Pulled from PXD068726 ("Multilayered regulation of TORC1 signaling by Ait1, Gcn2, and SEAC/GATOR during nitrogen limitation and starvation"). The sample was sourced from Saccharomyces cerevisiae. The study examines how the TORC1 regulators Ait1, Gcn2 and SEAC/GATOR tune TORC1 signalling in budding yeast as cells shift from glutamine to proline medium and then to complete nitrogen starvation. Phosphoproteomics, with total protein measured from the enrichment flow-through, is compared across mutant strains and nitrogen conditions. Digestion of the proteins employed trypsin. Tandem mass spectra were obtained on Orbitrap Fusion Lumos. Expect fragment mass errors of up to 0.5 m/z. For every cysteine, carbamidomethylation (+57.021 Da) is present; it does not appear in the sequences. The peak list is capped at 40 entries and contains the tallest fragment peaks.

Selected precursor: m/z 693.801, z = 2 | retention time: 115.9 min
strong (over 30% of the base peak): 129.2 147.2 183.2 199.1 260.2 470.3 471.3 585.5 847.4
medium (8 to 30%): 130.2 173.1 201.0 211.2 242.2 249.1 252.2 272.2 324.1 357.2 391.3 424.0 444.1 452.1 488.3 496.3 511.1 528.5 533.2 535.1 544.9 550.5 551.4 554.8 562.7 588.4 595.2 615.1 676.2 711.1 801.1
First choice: AES[Phospho]GDDFDPILK
Estimated probability: 0.99
Modifications: phosphorylation on S3
Cleavages seen: 6 of 11
Species: Saccharomyces cerevisiae
Stretches of unproven order: A1-E2, S3-D5, D6-F7, P9-I10
Fragment annotation:
129.2	y1-H2O
147.2	y1
173.1	a2
201.0	b2
242.2	y2-H2O
260.2	y2
470.3	y4
471.3	y4 isotope
544.9	y10-H3PO4(2+)
585.5	y5
847.4	y7